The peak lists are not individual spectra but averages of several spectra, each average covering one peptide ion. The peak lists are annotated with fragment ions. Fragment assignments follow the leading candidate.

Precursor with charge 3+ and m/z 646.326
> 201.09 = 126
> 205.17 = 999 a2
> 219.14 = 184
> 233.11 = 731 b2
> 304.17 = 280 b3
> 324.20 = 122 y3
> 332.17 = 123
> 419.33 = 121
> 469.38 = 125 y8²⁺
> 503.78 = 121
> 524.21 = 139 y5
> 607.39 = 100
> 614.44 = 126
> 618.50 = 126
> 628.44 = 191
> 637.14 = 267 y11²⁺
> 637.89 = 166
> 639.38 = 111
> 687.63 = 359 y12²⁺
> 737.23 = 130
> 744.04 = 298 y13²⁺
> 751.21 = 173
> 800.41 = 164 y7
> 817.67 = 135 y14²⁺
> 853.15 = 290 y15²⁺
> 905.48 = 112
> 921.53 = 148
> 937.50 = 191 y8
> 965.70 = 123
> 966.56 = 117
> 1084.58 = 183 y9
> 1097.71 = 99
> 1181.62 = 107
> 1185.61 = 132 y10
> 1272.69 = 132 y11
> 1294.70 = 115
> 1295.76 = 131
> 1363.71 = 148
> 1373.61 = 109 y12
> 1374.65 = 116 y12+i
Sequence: TMAFLTSTFHYLLSHPA
Probability: 99%
Modifications: none; Calculated monoisotopic mass: 1935.9553 Da; Bonds covered: 11 of 16; Order taken from the database: T1-M2, Y11-L12, L13-S14, H15-A17

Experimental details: Sample organism: Escherichia coli. The experiment used HCD for fragmentation. Fragment m/z values are accurate only to about 0.5.